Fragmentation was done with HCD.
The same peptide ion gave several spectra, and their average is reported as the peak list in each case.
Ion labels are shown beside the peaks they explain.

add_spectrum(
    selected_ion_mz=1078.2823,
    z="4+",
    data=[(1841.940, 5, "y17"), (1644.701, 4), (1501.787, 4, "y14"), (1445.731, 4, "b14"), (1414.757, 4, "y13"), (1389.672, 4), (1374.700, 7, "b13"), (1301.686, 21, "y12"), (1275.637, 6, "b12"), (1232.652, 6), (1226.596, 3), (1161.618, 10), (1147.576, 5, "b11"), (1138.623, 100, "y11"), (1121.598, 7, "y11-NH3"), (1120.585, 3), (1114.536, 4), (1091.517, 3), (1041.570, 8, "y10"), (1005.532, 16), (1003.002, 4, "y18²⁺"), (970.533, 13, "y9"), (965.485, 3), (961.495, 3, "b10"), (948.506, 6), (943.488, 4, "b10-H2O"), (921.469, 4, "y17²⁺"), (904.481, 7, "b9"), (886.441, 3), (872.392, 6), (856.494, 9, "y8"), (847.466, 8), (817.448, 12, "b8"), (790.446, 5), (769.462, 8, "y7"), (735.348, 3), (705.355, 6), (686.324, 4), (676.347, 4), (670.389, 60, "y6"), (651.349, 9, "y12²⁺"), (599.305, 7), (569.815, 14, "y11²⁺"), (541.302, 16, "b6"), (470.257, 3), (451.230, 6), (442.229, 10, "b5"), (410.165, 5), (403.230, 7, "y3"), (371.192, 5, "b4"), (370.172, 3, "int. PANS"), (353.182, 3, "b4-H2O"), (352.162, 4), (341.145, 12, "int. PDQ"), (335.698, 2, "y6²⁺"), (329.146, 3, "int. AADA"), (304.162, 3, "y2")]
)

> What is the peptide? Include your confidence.
#1 AGIEAVYLSGWQVAADANLAASM(ox)YPDQSLYPANSVPAVVER - 99%

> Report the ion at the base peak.
Peak m/z 1138.623 -> y11: the last 11 residues (PANSVPAVVER), charge 1+.

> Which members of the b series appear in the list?
b4, b5, b6, b8, b9, b10, b11, b12, b13 and b14.

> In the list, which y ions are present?
y2, y3, y6, y7, y8, y9, y10, y11, y12, y13, y14, y17 and y18.